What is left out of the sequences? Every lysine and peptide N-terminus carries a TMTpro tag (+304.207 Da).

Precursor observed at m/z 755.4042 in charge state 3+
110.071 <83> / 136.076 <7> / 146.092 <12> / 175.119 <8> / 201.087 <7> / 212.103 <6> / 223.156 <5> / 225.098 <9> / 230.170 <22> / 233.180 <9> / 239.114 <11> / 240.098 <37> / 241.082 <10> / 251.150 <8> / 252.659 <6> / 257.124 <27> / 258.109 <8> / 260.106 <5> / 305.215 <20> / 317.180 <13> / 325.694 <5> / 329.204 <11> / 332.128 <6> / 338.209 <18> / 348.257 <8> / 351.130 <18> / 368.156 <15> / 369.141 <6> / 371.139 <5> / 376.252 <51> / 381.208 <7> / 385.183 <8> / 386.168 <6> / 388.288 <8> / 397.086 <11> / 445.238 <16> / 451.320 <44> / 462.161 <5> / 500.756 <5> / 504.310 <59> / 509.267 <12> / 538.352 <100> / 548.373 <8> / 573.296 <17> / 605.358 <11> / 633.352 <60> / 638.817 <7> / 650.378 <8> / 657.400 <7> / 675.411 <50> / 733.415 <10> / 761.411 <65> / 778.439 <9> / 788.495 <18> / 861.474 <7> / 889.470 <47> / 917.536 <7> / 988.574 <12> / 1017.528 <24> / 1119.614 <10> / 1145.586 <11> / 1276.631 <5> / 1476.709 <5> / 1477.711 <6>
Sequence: AQEQQQQMAELHSK, 99%
Formula: C83[13C]14H160N24[15N]4O31S | Explained intensity: 78% | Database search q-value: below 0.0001 | Species: Homo sapiens | Measured neutral mass: 2263.191 Da
Peak identities:
451.320 y_1 +K
538.352 y_2 +S
675.411 y_3 +H
338.209 y_3++
788.495 y_4 +L
917.536 y_5 +E
988.574 y_6 +A
1119.614 y_7 +M
376.252 b_1 +A
504.310 b_2 +Q
633.352 b_3 +E
761.411 b_4 +Q
889.470 b_5 +Q
1017.528 b_6 +Q
1145.586 b_7 +Q
1276.631 b_8 +M
1476.709 b_10 +AE
657.400 y_3-H2O
329.204 y_3-H2O++
348.257 a_1
605.358 a_3
733.415 a_4
861.474 a_5
201.087 int AE
223.156 int LH-CO
225.098 int HS
240.098 int QE-H2O
251.150 int LH
257.124 int QQ
258.109 int QE
260.106 int QM
332.128 int MAE
368.156 int QEQ-H2O
385.183 int QQQ
386.168 int QEQ
110.071 imm H
305.215 cleaved tag
1477.711 b_10 isotope

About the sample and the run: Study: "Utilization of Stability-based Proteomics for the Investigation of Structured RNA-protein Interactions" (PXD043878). This sample is of Homo sapiens origin. Sample details: strain: LNCaP; material: nuclear lysate. The protease used was trypsin. MS instrument: Orbitrap Exploris 480 | fragmentation: HCD.